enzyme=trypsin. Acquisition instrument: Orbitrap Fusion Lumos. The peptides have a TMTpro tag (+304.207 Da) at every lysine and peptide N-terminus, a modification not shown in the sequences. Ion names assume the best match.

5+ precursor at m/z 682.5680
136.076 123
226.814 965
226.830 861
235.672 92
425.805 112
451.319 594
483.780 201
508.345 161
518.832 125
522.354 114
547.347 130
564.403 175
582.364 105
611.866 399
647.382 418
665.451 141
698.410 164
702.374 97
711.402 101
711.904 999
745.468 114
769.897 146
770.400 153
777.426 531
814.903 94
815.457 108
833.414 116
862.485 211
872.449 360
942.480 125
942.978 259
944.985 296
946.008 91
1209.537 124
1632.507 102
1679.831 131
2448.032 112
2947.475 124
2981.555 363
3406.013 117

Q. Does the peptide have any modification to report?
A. No, none to report.

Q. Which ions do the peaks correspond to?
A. 451.319 (y1); 564.403 (y2); 665.451 (y3); 769.897 (y10^2); 425.805 (b2^2); 518.832 (b4^2); 547.347 (b5^2); 611.866 (b6^2); 647.382 (b7^2); 711.904 (b8^2); 777.426 (b9^2); 862.485 (b11^2); 136.076 (imm(Y)); 770.400 (y10^2 isotope)

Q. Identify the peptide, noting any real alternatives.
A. IKGEGEAEMLGFYEAMQNHTIK
Conf.: 99%
Could also be: nothing close

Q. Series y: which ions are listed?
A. y1, y2, y3 and y10.

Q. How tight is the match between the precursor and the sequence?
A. The theoretical m/z is 682.5681, which gives an error of -0.1 ppm.

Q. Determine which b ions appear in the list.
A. b2, b4, b5, b6, b7, b8, b9 and b11.

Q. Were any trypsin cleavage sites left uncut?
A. 1, namely after K2.